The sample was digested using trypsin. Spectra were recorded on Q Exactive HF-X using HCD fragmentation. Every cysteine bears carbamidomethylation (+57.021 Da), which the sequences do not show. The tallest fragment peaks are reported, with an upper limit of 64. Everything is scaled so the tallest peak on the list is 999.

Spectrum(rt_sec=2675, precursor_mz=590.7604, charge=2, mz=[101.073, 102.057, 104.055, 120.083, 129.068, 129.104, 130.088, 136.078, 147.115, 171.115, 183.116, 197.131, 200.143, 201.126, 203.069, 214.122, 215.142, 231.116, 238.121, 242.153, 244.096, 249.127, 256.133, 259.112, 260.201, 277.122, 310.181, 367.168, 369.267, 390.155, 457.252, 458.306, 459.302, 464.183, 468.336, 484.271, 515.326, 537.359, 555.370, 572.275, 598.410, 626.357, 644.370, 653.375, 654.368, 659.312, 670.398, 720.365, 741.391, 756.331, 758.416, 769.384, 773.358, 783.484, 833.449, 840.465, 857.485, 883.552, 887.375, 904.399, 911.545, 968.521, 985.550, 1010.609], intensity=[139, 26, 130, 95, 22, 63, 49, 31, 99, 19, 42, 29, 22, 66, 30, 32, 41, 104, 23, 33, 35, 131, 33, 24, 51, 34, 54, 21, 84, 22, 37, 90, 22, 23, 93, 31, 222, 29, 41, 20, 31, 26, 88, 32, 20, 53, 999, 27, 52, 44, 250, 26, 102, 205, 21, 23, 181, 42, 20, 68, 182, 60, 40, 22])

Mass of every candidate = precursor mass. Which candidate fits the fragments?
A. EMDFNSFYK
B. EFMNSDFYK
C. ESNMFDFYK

Pick B, EFMNSDFYK.

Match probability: 99%
What each peak is:
249.127,a2
104.055,immonium M
773.358,y6
147.115,y1
120.083,immonium F
904.399,y7
129.104,y1-18
310.181,y2
659.312,y5
130.088,y1-17
756.331,y6-17
457.252,y3
277.122,b2
136.078,immonium Y
102.057,a1
259.112,b2-18
464.183,internal NSDF
390.155,b3-18
572.275,y4
887.375,y7-17